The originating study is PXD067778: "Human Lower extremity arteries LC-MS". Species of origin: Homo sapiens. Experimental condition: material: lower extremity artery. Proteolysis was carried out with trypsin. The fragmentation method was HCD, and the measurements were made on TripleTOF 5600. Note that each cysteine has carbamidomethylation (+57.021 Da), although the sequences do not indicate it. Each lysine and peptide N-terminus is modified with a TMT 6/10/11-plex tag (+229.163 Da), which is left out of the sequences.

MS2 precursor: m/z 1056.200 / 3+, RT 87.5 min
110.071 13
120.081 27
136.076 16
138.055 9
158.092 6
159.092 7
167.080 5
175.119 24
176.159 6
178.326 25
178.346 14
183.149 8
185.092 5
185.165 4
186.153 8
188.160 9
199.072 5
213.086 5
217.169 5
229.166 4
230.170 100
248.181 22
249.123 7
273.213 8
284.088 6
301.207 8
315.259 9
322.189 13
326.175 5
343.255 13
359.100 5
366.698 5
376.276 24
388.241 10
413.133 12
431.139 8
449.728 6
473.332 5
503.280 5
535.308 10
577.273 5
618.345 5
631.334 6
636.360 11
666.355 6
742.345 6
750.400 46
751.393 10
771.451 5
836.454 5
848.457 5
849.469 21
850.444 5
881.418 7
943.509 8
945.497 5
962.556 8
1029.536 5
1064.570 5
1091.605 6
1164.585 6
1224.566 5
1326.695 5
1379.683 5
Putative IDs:
* ASFTNVLETEFTVSGLVEDQRYEFR: 90%
Modified residues: only the fixed ones
Matched intensity: 50%
Source protein: Titin (TTN, Q8WZ42)
Position in protein: 25579-25603
Protein's organism: Homo sapiens
Precursor neutral mass: 3165.578 Da
Residues whose order the peaks leave open: T9-D19, Q20-E23
Marked peaks: 120.081 [immonium F], 136.076 [immonium Y], 158.092 [y1-NH3], 175.119 [y1], 230.170 [intact tag], 273.213 [a1], 301.207 [b1], 322.189 [y2], 388.241 [b2], 449.728 [y6 2+], 535.308 [b3], 577.273 [int(QRYE)], 618.345 [b4-H2O], 636.360 [b4], 750.400 [b5], 849.469 [b6], 881.418 [y6-NH3], 962.556 [b7], 1091.605 [b8], 1224.566 [y9-NH3]